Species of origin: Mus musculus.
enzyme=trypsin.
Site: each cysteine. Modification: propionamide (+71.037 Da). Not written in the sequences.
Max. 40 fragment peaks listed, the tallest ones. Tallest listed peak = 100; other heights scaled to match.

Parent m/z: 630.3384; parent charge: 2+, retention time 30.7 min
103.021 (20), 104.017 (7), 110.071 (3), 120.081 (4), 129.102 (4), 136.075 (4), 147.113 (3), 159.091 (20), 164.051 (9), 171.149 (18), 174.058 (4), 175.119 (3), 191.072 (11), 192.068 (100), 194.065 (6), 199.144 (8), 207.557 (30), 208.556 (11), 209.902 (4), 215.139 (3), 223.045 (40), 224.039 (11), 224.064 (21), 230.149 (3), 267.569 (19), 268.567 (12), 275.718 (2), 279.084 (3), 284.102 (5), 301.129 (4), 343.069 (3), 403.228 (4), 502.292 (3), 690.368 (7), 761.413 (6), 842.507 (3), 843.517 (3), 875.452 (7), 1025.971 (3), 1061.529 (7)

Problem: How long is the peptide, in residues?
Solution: Residue count: 11.

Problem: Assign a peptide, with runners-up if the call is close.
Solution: VVWNASTVQQK (confidence 99%)

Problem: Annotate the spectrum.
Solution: 147.113: y1; 403.228: y3; 502.292: y4; 690.368: y6; 761.413: y7; 875.452: y8; 1061.529: y9; 199.144: b2; 129.102: y1-H2O; 171.149: a2; 159.091: imm W

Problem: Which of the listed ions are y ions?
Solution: y1, y3, y4, y6, y7, y8 and y9.

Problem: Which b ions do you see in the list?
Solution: b2.

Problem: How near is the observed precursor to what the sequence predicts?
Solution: Since the calculated m/z is 630.3408, the error works out to -3.8 ppm.